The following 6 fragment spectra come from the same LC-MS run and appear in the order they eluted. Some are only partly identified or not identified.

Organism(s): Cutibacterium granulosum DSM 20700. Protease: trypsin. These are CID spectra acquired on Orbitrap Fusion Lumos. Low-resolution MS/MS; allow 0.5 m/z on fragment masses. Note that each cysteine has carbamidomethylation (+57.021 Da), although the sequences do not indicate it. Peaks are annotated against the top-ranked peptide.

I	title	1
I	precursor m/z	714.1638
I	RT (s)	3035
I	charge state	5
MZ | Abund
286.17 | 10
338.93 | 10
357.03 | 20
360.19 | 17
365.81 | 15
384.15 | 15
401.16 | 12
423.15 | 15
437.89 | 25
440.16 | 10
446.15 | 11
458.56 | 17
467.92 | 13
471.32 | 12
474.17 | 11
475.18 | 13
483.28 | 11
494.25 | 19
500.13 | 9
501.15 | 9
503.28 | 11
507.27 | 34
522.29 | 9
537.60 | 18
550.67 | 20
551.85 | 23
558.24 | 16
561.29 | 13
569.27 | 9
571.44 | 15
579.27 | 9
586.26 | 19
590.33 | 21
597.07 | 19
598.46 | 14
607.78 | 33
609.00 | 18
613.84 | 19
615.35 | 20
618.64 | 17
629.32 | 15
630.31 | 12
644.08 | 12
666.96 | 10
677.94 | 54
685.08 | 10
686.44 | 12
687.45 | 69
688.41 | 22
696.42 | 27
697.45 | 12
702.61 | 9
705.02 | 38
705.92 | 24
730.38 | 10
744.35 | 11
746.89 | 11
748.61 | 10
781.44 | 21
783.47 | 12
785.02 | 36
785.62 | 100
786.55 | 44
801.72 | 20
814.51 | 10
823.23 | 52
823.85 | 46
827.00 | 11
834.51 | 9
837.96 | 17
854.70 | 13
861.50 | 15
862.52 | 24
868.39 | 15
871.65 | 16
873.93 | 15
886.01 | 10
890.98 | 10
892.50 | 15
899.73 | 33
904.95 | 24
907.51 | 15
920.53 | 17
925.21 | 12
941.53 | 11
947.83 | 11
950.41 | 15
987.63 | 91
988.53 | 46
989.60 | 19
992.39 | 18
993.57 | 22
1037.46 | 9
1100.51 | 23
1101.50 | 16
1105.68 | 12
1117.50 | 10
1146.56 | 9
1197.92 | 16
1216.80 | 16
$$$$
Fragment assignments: 365.81 (b8++); 607.78 (b13++); 629.32 (b7+); 705.02 (b15++); 730.38 (b8+); 785.02 (y22+++); 823.23 (y23+++); 861.50 (y8+); 987.63 (b11+); 988.53 (b11+ iso1); 1100.51 (b12+); 1101.50 (b12+ iso1)
Best match: KSGAGEVTAADINPPASVTIHNPDLHIATLNDDGR (0.80)

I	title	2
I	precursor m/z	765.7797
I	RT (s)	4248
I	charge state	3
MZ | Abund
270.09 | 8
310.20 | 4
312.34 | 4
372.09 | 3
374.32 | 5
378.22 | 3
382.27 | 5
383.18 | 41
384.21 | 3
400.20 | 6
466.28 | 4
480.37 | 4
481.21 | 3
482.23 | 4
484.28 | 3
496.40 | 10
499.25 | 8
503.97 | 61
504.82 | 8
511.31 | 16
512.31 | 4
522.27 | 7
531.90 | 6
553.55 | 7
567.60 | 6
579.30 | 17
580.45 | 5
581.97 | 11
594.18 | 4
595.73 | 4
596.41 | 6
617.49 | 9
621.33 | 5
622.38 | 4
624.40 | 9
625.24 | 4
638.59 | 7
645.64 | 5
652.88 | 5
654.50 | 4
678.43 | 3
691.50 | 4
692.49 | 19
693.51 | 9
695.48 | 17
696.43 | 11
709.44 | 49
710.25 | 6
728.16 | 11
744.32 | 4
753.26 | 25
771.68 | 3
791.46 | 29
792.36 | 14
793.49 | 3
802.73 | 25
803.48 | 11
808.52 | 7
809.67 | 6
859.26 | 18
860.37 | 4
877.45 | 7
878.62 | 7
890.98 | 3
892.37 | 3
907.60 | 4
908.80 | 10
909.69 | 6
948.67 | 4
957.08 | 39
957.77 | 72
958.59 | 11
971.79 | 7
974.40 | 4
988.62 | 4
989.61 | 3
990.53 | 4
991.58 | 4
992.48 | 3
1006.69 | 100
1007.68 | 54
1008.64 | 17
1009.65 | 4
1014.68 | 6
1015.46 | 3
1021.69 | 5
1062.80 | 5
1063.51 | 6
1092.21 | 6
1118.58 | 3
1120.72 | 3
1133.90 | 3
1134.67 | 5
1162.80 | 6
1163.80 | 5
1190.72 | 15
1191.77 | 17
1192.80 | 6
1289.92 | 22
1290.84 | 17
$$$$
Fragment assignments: 374.32 (y3+); 383.18 (b4+); 384.21 (b4+ iso1); 480.37 (b5+); 496.40 (b10++ or y15-H2O+++); 503.97 (y9++); 511.31 (y4+); 512.31 (y4+ iso1); 579.30 (b6+); 580.45 (b6+ iso1); 581.97 (y11++); 617.49 (y12++); 624.40 (y5+); 625.24 (y5+ iso1); 652.88 (y13++); 678.43 (y6-NH3+); 692.49 (b7+); 693.51 (b7+ iso1); 695.48 (y6+); 709.44 (y14++ or y21+++); 728.16 (y22+++); 753.26 (y15++); 791.46 (b8+ or y7-NH3+); 802.73 (y16++); 808.52 (y7+); 859.26 (y17++); 878.62 (b9+); 908.80 (y18++); 957.08 (y19++); 988.62 (y9-H2O+); 1006.69 (y9+); 1007.68 (y9+ iso1); 1014.68 (y20++); 1062.80 (b11+); 1162.80 (y11+); 1190.72 (b13+); 1289.92 (b14+); 1290.84 (b14+ iso1)
Best match: LGPDPVLVSIAAGVPTIALHQAR (0.99)
Share of listed intensity explained: 63%; Protein match: Pyrroline-5-carboxylate reductase (proC, A0A9X5R1T4); Protein positions: 89-111; Species: Cutibacterium granulosum

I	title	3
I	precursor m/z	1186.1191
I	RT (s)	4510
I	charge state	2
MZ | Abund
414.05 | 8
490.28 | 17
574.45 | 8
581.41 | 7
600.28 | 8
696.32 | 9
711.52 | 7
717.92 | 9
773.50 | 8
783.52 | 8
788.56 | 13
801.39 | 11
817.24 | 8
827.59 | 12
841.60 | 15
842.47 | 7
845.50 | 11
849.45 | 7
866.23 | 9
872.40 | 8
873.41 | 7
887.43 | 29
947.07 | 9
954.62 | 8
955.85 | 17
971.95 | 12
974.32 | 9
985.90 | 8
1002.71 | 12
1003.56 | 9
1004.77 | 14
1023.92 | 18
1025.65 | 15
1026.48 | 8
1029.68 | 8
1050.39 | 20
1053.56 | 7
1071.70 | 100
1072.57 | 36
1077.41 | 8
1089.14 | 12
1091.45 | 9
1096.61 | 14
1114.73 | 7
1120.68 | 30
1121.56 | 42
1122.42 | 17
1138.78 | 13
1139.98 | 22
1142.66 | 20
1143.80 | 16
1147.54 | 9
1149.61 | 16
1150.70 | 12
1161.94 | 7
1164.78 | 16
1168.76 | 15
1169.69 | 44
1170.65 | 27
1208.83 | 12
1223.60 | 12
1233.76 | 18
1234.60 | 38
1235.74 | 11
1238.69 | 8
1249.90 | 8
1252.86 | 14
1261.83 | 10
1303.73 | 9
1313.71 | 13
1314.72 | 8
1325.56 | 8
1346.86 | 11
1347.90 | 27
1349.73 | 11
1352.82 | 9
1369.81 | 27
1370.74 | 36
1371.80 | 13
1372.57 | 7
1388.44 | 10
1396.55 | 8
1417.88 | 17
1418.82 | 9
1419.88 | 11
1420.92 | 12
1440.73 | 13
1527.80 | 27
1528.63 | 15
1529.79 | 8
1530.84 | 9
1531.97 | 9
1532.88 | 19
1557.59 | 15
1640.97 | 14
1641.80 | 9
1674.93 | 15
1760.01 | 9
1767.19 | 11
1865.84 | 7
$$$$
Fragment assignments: 711.52 (b6-NH3+); 841.60 (b7+); 842.47 (b7+ iso1); 849.45 (y7+); 954.62 (b8+); 1025.65 (b9+); 1026.48 (b9+ iso1); 1120.68 (y10+); 1138.78 (b10+); 1233.76 (y11+); 1346.86 (y12+); 1417.88 (y13+); 1418.82 (y13+ iso1); 1530.84 (y14+); 1531.97 (y14+ iso1)
Best match: NKELQDIIAILGVDELSEEDK (0.90)
Share of listed intensity explained: 13%; Protein match: ATP synthase subunit beta (atpD, U1F213); Protein positions: 388-408; Species: Cutibacterium granulosum

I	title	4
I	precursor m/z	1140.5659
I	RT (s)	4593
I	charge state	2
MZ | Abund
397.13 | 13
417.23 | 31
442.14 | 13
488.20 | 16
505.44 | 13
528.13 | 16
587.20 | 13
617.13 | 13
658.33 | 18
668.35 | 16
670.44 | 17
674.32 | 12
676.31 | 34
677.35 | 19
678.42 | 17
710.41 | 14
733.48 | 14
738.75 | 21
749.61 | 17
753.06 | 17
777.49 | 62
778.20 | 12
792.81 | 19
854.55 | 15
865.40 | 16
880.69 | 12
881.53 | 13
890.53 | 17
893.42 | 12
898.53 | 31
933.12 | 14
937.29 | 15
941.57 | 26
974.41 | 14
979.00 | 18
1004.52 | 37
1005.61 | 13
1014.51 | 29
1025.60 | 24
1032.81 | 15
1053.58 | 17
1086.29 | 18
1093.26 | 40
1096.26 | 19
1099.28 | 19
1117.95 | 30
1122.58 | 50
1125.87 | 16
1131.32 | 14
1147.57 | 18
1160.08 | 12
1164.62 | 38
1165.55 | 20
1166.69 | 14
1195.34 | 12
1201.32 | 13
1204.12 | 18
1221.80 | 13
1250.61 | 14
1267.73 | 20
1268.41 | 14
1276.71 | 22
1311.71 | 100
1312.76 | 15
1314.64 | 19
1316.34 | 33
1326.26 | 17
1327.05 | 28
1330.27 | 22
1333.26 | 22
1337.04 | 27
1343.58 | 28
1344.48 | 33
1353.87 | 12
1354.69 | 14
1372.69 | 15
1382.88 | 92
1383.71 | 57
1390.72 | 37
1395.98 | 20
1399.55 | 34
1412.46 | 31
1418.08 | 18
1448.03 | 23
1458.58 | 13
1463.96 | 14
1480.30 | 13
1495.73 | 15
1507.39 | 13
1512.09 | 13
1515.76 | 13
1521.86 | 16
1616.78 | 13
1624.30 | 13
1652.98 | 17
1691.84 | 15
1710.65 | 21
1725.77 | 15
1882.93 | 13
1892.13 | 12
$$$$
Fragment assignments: 488.20 (y4+); 670.44 (b7+); 676.31 (y6+); 677.35 (y6+ iso1); 777.49 (y7+); 890.53 (y8+); 898.53 (b9+); 941.57 (y17++ or a10+); 1004.52 (y9+); 1005.61 (y9+ iso1); 1147.57 (y10-NH3+); 1164.62 (y10+); 1165.55 (y10+ iso1); 1276.71 (b12+); 1311.71 (y11+); 1312.76 (y11+ iso1); 1372.69 (b13-H2O+); 1382.88 (y12+); 1383.71 (y12+ iso1); 1390.72 (b13+); 1495.73 (y13+); 1691.84 (b16+); 1725.77 (y15+)
Best match: GILDGVDDIAFCNLTSTDVVR (0.99)
Share of listed intensity explained: 34%; Protein match: PhoH-like protein (H641_00130, U1FGV4); Protein positions: 268-288; Species: Cutibacterium granulosum

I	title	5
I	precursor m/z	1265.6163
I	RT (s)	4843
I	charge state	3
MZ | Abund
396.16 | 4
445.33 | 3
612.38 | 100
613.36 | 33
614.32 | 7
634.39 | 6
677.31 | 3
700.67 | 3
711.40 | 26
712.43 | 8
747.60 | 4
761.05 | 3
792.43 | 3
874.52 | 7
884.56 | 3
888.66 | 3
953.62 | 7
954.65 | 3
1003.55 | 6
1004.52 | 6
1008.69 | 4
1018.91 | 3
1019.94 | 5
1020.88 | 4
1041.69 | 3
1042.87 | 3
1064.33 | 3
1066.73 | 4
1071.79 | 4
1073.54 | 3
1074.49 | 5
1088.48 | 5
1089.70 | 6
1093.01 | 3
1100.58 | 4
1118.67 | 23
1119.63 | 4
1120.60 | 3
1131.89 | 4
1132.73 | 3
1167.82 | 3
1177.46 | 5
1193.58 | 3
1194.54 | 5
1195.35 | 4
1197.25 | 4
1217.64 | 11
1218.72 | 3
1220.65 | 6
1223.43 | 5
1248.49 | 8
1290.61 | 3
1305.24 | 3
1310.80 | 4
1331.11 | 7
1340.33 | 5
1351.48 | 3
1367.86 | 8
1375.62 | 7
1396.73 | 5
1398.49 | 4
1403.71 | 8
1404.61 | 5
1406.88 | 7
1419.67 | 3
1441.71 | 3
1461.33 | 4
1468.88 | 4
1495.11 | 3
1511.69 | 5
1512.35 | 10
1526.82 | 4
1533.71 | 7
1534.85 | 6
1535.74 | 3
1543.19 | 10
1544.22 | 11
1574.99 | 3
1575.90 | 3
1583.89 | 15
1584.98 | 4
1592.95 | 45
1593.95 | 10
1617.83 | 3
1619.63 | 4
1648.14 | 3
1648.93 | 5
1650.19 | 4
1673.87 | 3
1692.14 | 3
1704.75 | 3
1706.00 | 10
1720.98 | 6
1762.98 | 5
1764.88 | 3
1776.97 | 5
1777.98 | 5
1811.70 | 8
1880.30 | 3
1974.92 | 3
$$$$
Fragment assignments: 612.38 (y5+); 613.36 (y5+ iso1); 634.39 (b6+); 711.40 (y6+); 712.43 (y6+ iso1); 747.60 (b7+); 874.52 (y7+); 1003.55 (y8+); 1100.58 (y9-H2O+); 1118.67 (y9+); 1119.63 (y9+ iso1); 1217.64 (y10+); 1218.72 (y10+ iso1); 1396.73 (b25++); 1403.71 (y12+); 1404.61 (y12+ iso1); 1543.19 (b27++)
Best match: ISAYQALQGDEKWTQSILDLMDAVDEYVPQPDR (0.90)
Share of listed intensity explained: 38%; Protein match: Elongation factor Tu (tuf, U1G9Y4); Protein positions: 175-207; Species: Cutibacterium granulosum

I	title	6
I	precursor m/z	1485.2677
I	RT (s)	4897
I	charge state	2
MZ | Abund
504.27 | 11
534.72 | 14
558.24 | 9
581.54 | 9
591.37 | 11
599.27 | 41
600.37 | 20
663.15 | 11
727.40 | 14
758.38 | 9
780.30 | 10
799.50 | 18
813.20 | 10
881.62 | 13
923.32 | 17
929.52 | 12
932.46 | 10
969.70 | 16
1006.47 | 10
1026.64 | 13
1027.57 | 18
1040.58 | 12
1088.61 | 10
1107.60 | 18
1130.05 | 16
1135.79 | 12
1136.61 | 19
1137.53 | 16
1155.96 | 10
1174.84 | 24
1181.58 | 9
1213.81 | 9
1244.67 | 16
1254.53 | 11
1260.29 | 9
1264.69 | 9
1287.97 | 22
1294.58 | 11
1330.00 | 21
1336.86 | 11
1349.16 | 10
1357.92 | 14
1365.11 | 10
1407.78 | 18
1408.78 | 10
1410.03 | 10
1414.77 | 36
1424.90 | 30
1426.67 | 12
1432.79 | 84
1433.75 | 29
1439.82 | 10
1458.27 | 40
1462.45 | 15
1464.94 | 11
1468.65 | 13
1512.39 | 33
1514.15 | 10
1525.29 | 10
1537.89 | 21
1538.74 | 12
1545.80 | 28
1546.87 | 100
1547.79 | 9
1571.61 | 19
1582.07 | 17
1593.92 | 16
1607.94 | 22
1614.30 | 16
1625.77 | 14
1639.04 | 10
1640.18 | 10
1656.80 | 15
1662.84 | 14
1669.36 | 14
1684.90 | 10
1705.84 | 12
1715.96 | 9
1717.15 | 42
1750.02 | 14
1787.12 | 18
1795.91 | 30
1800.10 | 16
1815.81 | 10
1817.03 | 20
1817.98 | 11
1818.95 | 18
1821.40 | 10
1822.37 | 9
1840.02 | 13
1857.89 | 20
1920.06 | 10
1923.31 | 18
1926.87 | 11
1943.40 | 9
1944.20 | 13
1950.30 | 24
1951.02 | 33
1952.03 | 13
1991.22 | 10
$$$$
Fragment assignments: 599.27 (y5+); 600.37 (y5+ iso1); 799.50 (y7+); 1027.57 (y9+); 1040.58 (b11+); 1136.61 (b12-NH3+); 1137.53 (b12-NH3+ iso1); 1174.84 (y10+); 1254.53 (b13+); 1407.78 (b15-NH3+); 1408.78 (b15-NH3+ iso1); 1414.77 (y12-H2O+); 1424.90 (b15+); 1432.79 (y12+); 1433.75 (y12+ iso1); 1537.89 (b16+); 1538.74 (b16+ iso1); 1545.80 (y13+); 1715.96 (y15+); 1795.91 (b18+); 1817.03 (y16+); 1817.98 (y16+ iso1)
Best match: GGLNAAQNADQLTGIIEEFIDSLPQQVK (0.90)
Share of listed intensity explained: 30%; Protein match: DoxX protein (L860_05065, A0A9X5LTX9); Protein positions: 19-46; Species: Cutibacterium granulosum